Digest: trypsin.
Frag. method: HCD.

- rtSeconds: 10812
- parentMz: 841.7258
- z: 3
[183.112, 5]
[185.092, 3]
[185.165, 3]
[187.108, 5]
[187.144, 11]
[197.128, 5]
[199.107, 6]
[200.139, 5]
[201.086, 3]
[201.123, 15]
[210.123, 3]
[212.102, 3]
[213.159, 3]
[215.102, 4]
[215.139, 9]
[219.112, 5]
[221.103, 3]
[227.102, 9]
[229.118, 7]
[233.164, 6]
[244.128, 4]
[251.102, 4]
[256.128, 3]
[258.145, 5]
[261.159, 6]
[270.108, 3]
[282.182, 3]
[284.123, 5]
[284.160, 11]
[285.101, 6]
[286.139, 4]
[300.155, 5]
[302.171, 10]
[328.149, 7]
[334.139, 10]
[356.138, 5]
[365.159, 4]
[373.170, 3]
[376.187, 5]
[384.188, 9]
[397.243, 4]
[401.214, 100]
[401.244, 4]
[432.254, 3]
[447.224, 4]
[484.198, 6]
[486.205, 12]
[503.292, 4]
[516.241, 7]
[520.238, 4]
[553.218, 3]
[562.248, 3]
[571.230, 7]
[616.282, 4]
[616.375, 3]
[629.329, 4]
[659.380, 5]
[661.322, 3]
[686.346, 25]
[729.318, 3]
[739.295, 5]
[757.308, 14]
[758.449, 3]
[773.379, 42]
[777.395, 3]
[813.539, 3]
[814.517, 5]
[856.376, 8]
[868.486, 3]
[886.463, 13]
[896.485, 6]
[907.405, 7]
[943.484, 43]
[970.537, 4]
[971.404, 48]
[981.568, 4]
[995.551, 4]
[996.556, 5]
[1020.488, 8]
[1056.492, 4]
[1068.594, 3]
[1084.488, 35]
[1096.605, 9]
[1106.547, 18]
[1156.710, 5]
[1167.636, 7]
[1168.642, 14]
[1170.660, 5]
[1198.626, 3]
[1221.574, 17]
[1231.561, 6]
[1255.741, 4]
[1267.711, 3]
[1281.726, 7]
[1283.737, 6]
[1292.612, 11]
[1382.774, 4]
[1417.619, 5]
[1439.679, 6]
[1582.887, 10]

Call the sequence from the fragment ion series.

A precursor at m/z 841.7258 with charge 3+ means a neutral mass of 2522.156 Da.

y ions read from the C-terminal end; the starting point is water plus a proton (19.018):
y? 401.214: +382.196 = an unassigned stretch
y? 516.241: +115.027 = D
y? 629.329: +113.088 = L/I
y? 686.346: +57.017 = G
y? 773.379: +87.033 = S
y? 886.463: +113.084 = L/I
y? 943.484: +57.021 = G
y? 1106.547: +163.063 = Y
y? 1221.574: +115.027 = D
y? 1292.612: +71.038 = A
y? 1439.679: +147.067 = F
The gap from the last y ion to the whole peptide (MH+) is 1083.48, which corresponds to an unassigned stretch

b ladder from the N-terminus, baseline proton = 1.007:
b2 285.101: +284.094 = a gap consistent with H + M(+15.99)
b3 356.138: +71.037 = A
b4 484.198: +128.060 = Q
b5 571.230: +87.032 = S
b6 757.308: +186.078 = W
b7 856.376: +99.068 = V
b8 971.404: +115.028 = D
b9 1084.488: +113.084 = L/I
b10 1231.561: +147.073 = F
b12 1417.619: +186.058 = a gap consistent with A + D, or E + G

Partial sequence: (284.094 Da)AQSWVDLFADYGLSGLD(382.196 Da). L is written for L/I.

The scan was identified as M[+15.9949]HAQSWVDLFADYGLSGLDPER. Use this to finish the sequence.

M[+15.9949]H weighs 284.094, for the gap of 284.094.
PER weighs 382.196, for the gap of 382.196.
Its calculated mass is 2522.154 Da, and the precursor gives 2522.156.

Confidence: 99%
Annotated peaks: 401.214 y3, 516.241 y4, 629.329 y5, 686.346 y6, 773.379 y7, 886.463 y8, 943.484 y9, 1106.547 y10, 1221.574 y11, 1292.612 y12, 1439.679 y13, 1020.488 y18 2+, 285.101 b2, 356.138 b3, 484.198 b4, 571.230 b5, 757.308 b6, 856.376 b7, 971.404 b8, 486.205 b8 2+, 1084.488 b9, 1231.561 b10, 616.282 b10 2+, 1417.619 b12, 384.188 y3-NH3, 221.103 b2-CH4SO, 553.218 b5-H2O, 739.295 b6-H2O, 907.405 b8-CH4SO, 729.318 a6, 1056.492 a9, 183.112 internal LS-H2O, 187.108 internal VD-CO, 199.107 internal PE-CO, 201.123 internal LS, 215.102 internal VD, 219.112 internal FA, 227.102 internal PE, 229.118 internal DL, 233.164 internal LF-CO, 258.145 internal GLS, 261.159 internal LF, 286.139 internal GLD, 334.139 internal FAD, 373.170 internal SGLD, 376.187 internal DLF, 447.224 internal DLFA